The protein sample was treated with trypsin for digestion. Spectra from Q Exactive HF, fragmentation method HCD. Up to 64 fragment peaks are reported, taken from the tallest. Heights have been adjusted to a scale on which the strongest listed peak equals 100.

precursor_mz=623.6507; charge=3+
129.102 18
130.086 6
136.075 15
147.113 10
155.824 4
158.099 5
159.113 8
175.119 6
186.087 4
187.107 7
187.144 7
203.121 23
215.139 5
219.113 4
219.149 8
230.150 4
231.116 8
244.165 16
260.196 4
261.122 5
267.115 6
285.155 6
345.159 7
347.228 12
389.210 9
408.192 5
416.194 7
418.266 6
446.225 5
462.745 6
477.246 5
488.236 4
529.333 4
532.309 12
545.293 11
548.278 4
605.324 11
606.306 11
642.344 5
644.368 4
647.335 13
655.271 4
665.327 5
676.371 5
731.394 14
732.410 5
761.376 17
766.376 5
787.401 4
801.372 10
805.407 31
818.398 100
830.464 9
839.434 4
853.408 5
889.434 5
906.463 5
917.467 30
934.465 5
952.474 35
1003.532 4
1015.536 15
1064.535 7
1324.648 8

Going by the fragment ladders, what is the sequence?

With m/z 623.6507 and charge 3+, the precursor has a neutral mass of 1867.930 Da.

y-ion ladder, read starting at the C-terminus, from H2O plus a proton (19.018):
y1 147.113: +128.095 = K
y2 260.196: +113.083 = L/I
y3 347.228: +87.032 = S
y4 418.266: +71.038 = A
y5 532.309: +114.043 = N
y6 647.335: +115.026 = D
y7 761.376: +114.041 = N
y8 818.398: +57.022 = G
y9 917.467: +99.069 = V
y10 1064.535: +147.068 = F
y12 1324.648: +260.113 = a gap (could be L/I + M(+15.99), or P + Y, in either order)
Gap between the last y ion and the whole peptide (MH+): 544.29 = residues left unassigned

Start at 1.007 (a proton) and follow the b series from the N-terminus:
b2 187.107: +186.100 = a gap (could be S + V, in either order)
b ion 545.293: +358.186 = residues left unassigned
b ion 642.344: +97.051 = P
b ion 805.407: +163.063 = Y
b ion 952.474: +147.067 = F

These singly charged ions give only part of the sequence: [gap 186.100][gap 358.186]PYFVGNDNASLK. L stands for leucine or isoleucine, which have the same mass.

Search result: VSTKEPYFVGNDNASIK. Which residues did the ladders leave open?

186.100 = VS (calculated 186.100)
358.186 = TKE (calculated 358.185)
Calculated mass 1867.932 Da; observed 1867.930 Da.

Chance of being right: 0.99
Peak assignments:
m/z 147.113: y1
m/z 260.196: y2
m/z 347.228: y3
m/z 418.266: y4
m/z 532.309: y5
m/z 647.335: y6
m/z 761.376: y7
m/z 818.398: y8
m/z 917.467: y9
m/z 1064.535: y10
m/z 1324.648: y12
m/z 187.107: b2
m/z 545.293: b5
m/z 642.344: b6
m/z 805.407: b7
m/z 952.474: b8
m/z 129.102: y1-H2O
m/z 130.086: y1-NH3
m/z 801.372: y8-NH3
m/z 787.401: b7-H2O
m/z 934.465: b8-H2O
m/z 853.408: b16-NH3 2+
m/z 159.113: a2
m/z 186.087: internal-NA
m/z 230.150: internal-TK
m/z 261.122: internal-PY
m/z 408.192: internal-PYF
m/z 446.225: internal-STKE
m/z 136.075: immonium Y